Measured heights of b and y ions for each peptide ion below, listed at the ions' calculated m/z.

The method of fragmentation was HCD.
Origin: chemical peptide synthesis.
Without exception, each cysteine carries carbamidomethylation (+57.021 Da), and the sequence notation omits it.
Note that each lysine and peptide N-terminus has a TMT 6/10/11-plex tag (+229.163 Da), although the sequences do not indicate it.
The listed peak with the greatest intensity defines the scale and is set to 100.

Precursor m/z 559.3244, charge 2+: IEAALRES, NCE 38
<peaks>
106.05/5 = y1
343.25/27 = b1
391.19/6 = y3
442.28/60 = b6++
472.30/31 = b2
504.28/5 = y4
506.80/26 = b7++
543.33/39 = b3
575.31/7 = y5
614.37/100 = b4
646.35/38 = y6
727.46/38 = b5
775.39/40 = y7
</peaks>

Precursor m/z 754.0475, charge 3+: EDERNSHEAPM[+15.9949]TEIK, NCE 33
<peaks>
376.28/33 = y1
474.24/67 = b2
482.27/33 = y6++
489.36/22 = y2
549.26/11 = b7++
613.78/89 = b8++
618.40/22 = y3
649.30/100 = b9++
719.45/22 = y4
886.39/11 = b13++
893.95/44 = y13++
963.54/22 = y6
1297.60/11 = b9
</peaks>

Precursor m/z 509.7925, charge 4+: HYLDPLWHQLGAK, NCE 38
<peaks>
184.12/4 = b1++
265.65/11 = b2++
322.19/3 = b3++
367.23/100 = b1
376.28/23 = y1
379.71/34 = b4++
428.23/3 = b5++
441.77/16 = y6++
447.31/11 = y2
504.33/59 = y3
530.29/46 = b2
534.81/5 = y7++
591.35/1 = y8++
617.42/41 = y4
639.88/10 = y9++
643.38/6 = b3
697.39/1 = y10++
745.48/19 = y5
758.40/24 = b4
855.46/1 = b5
882.54/10 = y6
968.54/4 = b6
1068.62/1 = y7
</peaks>

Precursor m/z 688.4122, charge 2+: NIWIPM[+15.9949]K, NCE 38
<peaks>
344.21/93 = b1
376.28/39 = y1
457.30/91 = b2
523.31/2 = y2
620.36/46 = y3
643.38/100 = b3
733.45/5 = y4
756.46/60 = b4
919.53/4 = y5
</peaks>

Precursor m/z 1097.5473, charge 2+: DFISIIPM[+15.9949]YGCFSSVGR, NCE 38
<peaks>
175.12/12 = y1
232.14/5 = y2
331.21/6 = y3
345.20/74 = b1
418.24/7 = y4
492.27/80 = b2
505.27/7 = y5
605.35/55 = b3
638.78/1 = y11++
652.34/6 = y6
692.38/100 = b4
805.47/71 = b5
812.37/3 = y7
869.39/8 = y8
918.55/56 = b6
1032.46/9 = y9
1276.54/7 = y11
1389.63/1 = y12
</peaks>

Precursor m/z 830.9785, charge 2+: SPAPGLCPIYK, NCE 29
<peaks>
317.20/100 = b1
376.28/41 = y1
485.29/86 = b3
539.34/40 = y2
588.84/77 = y8++
624.35/6 = y9++
639.37/7 = b5
652.42/13 = y3
672.88/38 = y10++
749.48/85 = y4
752.45/27 = b6
909.51/36 = y5
912.48/37 = b7
1022.59/4 = y6
1079.61/6 = y7
1122.62/11 = b9
1176.66/58 = y8
1247.70/5 = y9
1285.68/8 = b10
1344.75/42 = y10
</peaks>

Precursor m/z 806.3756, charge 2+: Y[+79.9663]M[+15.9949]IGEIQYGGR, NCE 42
<peaks>
175.12/85 = y1
232.14/26 = y2
289.16/59 = y3
452.23/58 = y4
473.20/100 = b1
580.28/34 = y5
620.24/14 = b2
693.37/67 = y6
733.32/9 = b3
790.34/8 = b4
822.41/13 = y7
879.43/53 = y8
919.38/21 = b5
992.52/25 = y9
1032.47/6 = b6
</peaks>

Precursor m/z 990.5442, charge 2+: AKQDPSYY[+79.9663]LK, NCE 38
<peaks>
301.21/7 = b1
376.28/54 = y1
489.36/16 = y2
624.85/3 = b7++
658.47/14 = b2
732.39/9 = y3
746.37/3 = b8++
786.52/11 = b3
802.91/1 = b9++
840.44/2 = y9++
895.45/4 = y4
901.55/100 = b4
982.48/4 = y5
998.60/1 = b5
1079.54/42 = y6
1085.64/2 = b6
1194.56/2 = y7
1248.70/3 = b7
1491.73/2 = b8
1604.81/1 = b9
</peaks>

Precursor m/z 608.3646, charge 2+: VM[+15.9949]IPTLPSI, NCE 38
<peaks>
132.10/4 = y1
219.13/34 = y2
316.19/100 = y3
329.24/14 = b1
429.27/3 = y4
476.27/40 = b2
589.36/68 = b3
686.41/3 = b4
787.46/48 = b5
900.54/32 = b6
</peaks>